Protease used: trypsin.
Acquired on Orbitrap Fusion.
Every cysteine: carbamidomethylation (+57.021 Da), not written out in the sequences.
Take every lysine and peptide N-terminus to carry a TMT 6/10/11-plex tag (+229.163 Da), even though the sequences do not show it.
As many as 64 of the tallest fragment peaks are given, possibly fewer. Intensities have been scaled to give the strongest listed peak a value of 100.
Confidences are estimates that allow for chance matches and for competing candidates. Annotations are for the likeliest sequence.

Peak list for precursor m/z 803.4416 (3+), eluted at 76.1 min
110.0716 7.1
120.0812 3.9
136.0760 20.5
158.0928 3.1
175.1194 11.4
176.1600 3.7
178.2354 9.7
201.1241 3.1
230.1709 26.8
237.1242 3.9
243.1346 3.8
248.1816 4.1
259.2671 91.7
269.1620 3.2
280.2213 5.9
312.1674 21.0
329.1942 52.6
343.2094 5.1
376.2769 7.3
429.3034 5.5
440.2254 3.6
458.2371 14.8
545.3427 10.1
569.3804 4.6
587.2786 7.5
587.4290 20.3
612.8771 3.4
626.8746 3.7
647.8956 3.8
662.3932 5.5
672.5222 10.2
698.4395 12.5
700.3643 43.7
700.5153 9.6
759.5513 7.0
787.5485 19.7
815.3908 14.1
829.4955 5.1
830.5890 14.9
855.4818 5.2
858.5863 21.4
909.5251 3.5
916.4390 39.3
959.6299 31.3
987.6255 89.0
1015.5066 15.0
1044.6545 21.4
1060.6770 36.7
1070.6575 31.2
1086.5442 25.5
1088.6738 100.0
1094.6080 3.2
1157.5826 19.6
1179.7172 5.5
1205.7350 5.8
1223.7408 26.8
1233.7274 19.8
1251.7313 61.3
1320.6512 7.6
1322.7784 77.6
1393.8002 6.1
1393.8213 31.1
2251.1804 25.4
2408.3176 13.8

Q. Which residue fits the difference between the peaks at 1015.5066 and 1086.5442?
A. The difference is 71.0376, which corresponds to alanine (A), residue mass 71.0371.

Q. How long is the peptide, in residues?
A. 18 amino acid residues.

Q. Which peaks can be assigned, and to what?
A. 175.12 y(1) +R | 329.19 y(3) +PG | 458.24 y(4) +E | 587.28 y(5) +E | 700.36 y(6) +I | 815.39 y(7) +D | 916.44 y(8) +T | 1015.51 y(9) +V | 1086.54 y(10) +A | 1157.58 y(11) +A | 1320.65 y(12) +Y | 587.43 b(1) +K | 700.52 b(2) +I | 787.55 b(3) +S | 858.59 b(4) +A | 987.63 b(5) +E | 1088.67 b(6) +T | 1251.73 b(7) +Y | 1322.78 b(8) +A | 1393.80 b(9) +A | 158.09 y(1)-NH3 | 312.17 y(3)-NH3 | 440.23 y(4)-H2O | 1070.66 b(6)-H2O | 1233.73 b(7)-H2O | 672.52 a(2) | 759.55 a(3) | 830.59 a(4) | 959.63 a(5) | 1060.68 a(6) | 1223.74 a(7) | 2408.32 precursor | 201.12 internal-IS | 243.13 internal-IE | 136.08 imm Y | 230.17 intact tag

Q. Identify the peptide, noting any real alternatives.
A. KISAETYAAVTDIEEPGR
Estimated confidence: 99%

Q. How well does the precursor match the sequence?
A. The m/z calculates to 803.4406, so the error is +1.2 ppm.